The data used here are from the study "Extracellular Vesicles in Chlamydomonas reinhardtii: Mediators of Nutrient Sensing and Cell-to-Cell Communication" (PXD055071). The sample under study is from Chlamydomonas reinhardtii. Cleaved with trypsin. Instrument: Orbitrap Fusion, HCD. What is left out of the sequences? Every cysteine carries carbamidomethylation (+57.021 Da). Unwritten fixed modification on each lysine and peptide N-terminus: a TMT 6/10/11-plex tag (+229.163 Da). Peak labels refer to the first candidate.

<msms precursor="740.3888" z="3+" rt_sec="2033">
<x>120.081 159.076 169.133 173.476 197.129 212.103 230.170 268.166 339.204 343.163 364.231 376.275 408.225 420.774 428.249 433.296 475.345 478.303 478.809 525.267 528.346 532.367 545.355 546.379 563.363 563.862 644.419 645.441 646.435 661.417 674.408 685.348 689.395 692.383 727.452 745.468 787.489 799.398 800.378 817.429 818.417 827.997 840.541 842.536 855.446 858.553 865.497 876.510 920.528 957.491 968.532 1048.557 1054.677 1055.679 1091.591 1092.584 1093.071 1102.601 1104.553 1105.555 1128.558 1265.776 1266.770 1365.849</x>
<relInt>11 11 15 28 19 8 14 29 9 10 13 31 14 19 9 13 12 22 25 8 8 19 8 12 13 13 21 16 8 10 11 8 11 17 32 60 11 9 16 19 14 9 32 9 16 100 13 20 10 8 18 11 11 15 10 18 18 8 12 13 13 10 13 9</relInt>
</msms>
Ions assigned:
376.275 y1
475.345 y2
546.379 y3
865.497 y6
1091.591 y8
692.383 b4
855.446 b5
968.532 b6
1128.558 b7
120.081 F immonium
230.170 whole tag
Proposed sequence: FTVDYLCPEGFDAVK, very strong, 99%
Molecular formula: C97[13C]8H157N19[15N]2O29S
Monoisotopic mass: 2218.1386 Da
Precursor error: +2.7 ppm
Bonds covered: 8 of 14